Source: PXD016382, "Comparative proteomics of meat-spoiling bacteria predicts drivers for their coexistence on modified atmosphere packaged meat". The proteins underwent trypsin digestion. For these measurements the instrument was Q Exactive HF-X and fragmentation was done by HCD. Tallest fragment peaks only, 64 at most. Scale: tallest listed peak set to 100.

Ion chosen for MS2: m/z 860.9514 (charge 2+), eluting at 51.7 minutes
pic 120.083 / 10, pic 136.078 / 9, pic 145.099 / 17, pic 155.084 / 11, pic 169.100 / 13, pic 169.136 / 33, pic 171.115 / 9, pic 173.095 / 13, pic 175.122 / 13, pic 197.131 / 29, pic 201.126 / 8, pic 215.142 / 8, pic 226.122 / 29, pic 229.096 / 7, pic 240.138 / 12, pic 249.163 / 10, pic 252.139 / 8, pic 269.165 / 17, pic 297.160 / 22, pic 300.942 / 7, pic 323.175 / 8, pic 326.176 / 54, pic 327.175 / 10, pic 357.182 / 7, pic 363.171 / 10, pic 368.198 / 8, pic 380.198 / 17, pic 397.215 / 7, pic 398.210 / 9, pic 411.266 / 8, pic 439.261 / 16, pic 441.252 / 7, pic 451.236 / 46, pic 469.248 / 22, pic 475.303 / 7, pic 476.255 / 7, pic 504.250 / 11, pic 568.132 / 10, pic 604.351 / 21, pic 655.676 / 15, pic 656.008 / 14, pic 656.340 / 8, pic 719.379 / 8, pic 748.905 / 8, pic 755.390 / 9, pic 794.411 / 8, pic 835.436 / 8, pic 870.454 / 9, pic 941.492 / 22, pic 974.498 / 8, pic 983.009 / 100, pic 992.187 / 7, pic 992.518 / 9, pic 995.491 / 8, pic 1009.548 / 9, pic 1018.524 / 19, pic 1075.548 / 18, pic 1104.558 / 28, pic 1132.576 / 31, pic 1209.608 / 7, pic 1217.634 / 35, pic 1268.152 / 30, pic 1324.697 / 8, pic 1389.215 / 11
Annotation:
* 1217.634 = y10
* 1104.558 = y9
* 941.492 = y8
* 175.122 = y1
* 504.250 = b5
* 120.083 = F immonium
* 755.390 = y6
* 171.115 = b2
* 136.078 = Y immonium
* 476.255 = a5
* 357.182 = b4
Candidates, best first:
  IGADFLYSVNSLHER	almost certain
Precursor error: +17.5 ppm; Share of listed intensity explained: 16%; Observed mass: 1719.888 Da
Looks chimeric with: TAGPAAPVEITGLNNAPQAGDRFVVFEDEKTAR (4+, m/z 861.20): b2 173.095, b5 398.210, b6 469.248, y4 475.303, y5 604.351, y6 719.379, b9 794.411, y8 995.491